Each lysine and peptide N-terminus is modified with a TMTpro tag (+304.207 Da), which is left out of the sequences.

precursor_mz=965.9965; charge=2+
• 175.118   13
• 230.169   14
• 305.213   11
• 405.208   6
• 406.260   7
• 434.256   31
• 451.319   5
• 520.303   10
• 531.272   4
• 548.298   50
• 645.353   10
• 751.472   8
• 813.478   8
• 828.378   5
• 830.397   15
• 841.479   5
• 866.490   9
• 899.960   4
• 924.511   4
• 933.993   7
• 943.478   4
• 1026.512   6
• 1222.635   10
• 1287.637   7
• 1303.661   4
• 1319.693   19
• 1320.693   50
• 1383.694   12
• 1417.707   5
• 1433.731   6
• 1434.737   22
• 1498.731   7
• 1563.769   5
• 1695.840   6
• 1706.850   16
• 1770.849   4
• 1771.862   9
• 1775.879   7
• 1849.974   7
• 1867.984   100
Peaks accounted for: 175.118 = y1 +R; 405.208 = y3 +TE; 830.397 = y7; 943.478 = y8 +L; 1383.694 = y12; 434.256 = b1 +E; 548.298 = b2 +N; 645.353 = b3 +P; 841.479 = b5 +PV; 1026.512 = y9-CH4SO; 1222.635 = y11-CH4SO; 1319.693 = y12-CH4SO; 1433.731 = y13-CH4SO; 531.272 = b2-NH3; 924.511 = b6-CH4SO; 406.260 = a1; 520.303 = a2; 813.478 = a5; 933.993 = precursor-CH4SO++; 305.213 = tag ion
Likeliest peptide: ENPPVM(ox)LPAQETER - confident
PTMs: oxidation on M6
Elemental formula: C76[13C]7H136N20[15N]2O28S
Monoisotopic mass: 1929.9791 Da
Precursor error: -0.3 ppm
Intensity explained: 45%
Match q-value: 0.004
Residues the ladder does not order: P4-V5, P8-E11, T12-E13

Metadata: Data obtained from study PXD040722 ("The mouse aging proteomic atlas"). This sample is of Mus musculus origin. The sample: strain: C57BL/6J; genotype: wild type; mixed in run: ages 6, 15, 24 and 30 months. Proteins were subjected to digestion with trypsin. The data come from Orbitrap Fusion Lumos.